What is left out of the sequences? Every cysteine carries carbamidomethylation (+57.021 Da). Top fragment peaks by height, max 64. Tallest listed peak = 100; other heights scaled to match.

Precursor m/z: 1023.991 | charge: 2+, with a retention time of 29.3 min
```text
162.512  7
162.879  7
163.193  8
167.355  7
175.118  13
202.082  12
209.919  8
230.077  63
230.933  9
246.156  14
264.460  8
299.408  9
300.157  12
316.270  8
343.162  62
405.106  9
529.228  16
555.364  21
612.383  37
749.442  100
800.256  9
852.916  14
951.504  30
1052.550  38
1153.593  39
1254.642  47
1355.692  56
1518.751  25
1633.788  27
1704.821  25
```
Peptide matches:
* NDIAN(+0.98)YTTTTSDHGPVIAR - 0.99
Mods: deamidation on N5
Monoisotopic mass: 2045.9654 Da
Bonds covered: 14 of 18
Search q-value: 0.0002
Source protein: Endonuclease/exonuclease/phosphatase (Fjoh_0074, A5FNW0)
Position in protein: 1013-1031
Precursor neutral mass: 2045.967 Da
Order not shown by the fragments: N1-D2, S11-D12, P15-I17
Identified fragments: 175.118 y1, 202.082 a2, 230.077 b2, 246.156 y2, 300.157 int DIA, 343.162 b3, 529.228 b5, 555.364 y5, 612.383 y6, 749.442 y7, 852.916 y16^2, 951.504 y9, 1052.550 y10, 1153.593 y11, 1254.642 y12, 1355.692 y13, 1518.751 y14, 1633.788 y15, 1704.821 y16

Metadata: The sample derives from Flavobacterium johnsoniae UW101. Cleaved with trypsin. What were the spectra measured on? Orbitrap Fusion Lumos.